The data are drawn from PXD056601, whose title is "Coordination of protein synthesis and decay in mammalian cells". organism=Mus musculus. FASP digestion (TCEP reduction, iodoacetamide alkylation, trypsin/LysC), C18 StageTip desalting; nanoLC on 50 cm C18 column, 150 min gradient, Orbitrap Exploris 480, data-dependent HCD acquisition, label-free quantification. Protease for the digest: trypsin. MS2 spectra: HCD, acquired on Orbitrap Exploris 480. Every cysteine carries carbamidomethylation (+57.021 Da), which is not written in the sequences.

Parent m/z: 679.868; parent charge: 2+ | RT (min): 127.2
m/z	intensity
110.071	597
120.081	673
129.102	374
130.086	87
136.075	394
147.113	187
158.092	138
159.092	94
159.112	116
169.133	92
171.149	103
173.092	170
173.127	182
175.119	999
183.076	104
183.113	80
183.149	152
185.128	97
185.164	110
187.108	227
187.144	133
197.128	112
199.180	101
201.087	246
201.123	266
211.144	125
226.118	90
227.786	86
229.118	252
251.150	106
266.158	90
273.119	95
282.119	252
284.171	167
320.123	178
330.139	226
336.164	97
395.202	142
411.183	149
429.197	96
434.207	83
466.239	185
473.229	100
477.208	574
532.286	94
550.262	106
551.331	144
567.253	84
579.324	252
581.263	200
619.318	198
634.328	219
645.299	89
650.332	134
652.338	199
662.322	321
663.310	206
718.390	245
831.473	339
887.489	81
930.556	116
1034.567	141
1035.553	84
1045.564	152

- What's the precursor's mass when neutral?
  It is 1357.721 Da, since (m/z − 1.00728) × 2 gives that value.

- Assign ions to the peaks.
  110.071 H immonium
120.081 F immonium
129.102 y1-H2O
130.086 y1-NH3
147.113 y1
173.092 a2
183.076 b2-H2O
201.087 b2
284.171 y2
411.183 b4-H2O
429.197 b4
532.286 y4
619.318 y5
718.390 y6
831.473 y7
1045.564 y9

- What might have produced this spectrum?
  EALDVIVSTFHK (near certain)

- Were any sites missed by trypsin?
  No missed cleavages.

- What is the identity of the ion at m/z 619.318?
  m/z 619.318 is identified as y5, representing the last 5 residues (STFHK), charge 1+.

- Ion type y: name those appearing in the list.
  y1, y2, y4, y5, y6, y7 and y9.